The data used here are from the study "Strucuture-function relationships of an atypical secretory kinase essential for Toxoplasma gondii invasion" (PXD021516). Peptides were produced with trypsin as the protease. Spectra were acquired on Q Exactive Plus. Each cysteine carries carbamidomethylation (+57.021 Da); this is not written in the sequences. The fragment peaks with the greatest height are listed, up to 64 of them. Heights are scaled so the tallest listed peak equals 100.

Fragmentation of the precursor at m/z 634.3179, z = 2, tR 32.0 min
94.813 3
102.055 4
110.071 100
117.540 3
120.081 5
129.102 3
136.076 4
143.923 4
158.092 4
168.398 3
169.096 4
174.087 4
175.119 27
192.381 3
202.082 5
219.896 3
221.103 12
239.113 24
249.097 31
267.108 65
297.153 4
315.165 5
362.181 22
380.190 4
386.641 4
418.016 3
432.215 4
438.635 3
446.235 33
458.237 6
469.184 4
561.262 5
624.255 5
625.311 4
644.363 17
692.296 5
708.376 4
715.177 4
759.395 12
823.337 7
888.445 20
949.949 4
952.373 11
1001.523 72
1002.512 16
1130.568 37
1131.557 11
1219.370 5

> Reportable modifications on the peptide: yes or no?
The answer is no.

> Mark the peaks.
y1: 175.119
y3: 432.215
y5: 644.363
y6: 759.395
y7: 888.445
y8: 1001.523
y9: 1130.568
b2: 267.108
b3: 380.190
b5: 624.255
y1-NH3: 158.092
b2-H2O: 249.097
b3-H2O: 362.181
a2: 239.113
parent-H2O²⁺: 625.311
immonium E: 102.055
immonium H: 110.071

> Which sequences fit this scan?
- HELEDLVQER, very strong

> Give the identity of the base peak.
m/z: 110.071 | Ion: immonium H | Description: the immonium ion of histidine

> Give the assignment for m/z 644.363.
The identity of the m/z 644.363 peak is y5: the last 5 residues (LVQER), charge 1+.

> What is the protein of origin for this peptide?
Microtubule-binding protein (TGGT1_249990, S7V0P7), residues 301 to 310.